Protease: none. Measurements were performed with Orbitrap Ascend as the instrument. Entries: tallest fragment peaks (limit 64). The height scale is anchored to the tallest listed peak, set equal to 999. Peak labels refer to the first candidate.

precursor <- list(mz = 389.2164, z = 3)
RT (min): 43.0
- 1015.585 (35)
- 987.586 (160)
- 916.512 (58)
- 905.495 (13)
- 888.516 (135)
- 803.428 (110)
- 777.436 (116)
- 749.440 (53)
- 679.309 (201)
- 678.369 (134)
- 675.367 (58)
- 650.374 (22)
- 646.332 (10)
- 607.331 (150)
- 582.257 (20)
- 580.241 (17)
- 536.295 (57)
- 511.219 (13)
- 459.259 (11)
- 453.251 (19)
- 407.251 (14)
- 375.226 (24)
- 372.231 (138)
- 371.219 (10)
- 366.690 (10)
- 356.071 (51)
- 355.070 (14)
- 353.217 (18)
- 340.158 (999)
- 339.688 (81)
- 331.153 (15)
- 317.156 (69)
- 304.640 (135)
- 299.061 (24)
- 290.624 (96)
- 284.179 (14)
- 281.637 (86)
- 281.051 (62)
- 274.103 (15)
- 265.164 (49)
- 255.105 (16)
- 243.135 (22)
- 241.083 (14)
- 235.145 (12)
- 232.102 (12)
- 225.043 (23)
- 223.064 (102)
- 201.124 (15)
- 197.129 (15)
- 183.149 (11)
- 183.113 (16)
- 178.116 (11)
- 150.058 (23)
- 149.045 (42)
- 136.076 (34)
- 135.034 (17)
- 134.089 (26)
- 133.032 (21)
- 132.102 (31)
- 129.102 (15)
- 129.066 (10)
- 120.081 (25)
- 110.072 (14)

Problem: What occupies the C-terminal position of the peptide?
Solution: Leucine or isoleucine (L/I).

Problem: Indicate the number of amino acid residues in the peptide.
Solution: The peptide is 10 residues long.

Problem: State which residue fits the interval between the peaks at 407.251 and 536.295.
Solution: The separation is 129.044, consistent with glutamate (E) at residue mass 129.043.

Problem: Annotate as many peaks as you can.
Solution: 132.102 -> y1 +L, 407.251 -> b3 +RIH, 536.295 -> b4 +E, 607.331 -> b5 +A, 678.369 -> b6 +A, 339.688 -> b6 2+, 777.436 -> b7 +V, 905.495 -> b8 +Q, 453.251 -> b8 2+, 243.135 -> y2-H2O, 650.374 -> a6, 749.440 -> a7, 110.072 -> imm. H

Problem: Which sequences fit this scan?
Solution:
  RIHEAAVQEL [high, 99%]

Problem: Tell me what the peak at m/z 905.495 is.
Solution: m/z 905.495: b8, the first 8 residues (RIHEAAVQ), charge 1+.

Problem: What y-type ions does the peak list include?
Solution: y1.